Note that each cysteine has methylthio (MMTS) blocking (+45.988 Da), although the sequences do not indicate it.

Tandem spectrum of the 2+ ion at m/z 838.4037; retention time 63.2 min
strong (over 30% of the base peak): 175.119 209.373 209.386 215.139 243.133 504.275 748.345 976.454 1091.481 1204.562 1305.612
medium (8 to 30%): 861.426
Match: LEQTLDDLEDSLER
Probability correct: 0.99
Mods: none
Mass error: -1.2 ppm
Explained intensity: 77%
Backbone bonds with an ion: 9 of 13
Species: Caenorhabditis elegans
Observed mass: 1674.793 Da
Order not fixed by the main ion series: L1-E2, E9-D10, S11-E13
Identified fragments: 175.119 -> y1; 215.139 -> a2; 243.133 -> b2; 504.275 -> y4; 748.345 -> y6; 861.426 -> y7; 976.454 -> y8; 1091.481 -> y9; 1204.562 -> y10; 1305.612 -> y11

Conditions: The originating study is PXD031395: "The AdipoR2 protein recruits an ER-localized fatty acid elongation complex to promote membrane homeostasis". Organisms in this study: Caenorhabditis elegans and Homo sapiens. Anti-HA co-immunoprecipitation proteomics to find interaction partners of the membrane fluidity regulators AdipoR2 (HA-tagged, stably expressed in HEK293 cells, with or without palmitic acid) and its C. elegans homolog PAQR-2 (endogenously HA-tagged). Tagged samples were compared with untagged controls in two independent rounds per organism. Experimental condition: material: whole worms; genotype: HA::PAQR-2 (endogenous tag); extract: anti-HA immunoprecipitate; method: Q Exactive HF, HCD. Proteins were proteolysed with trypsin. Fragmentation method: HCD.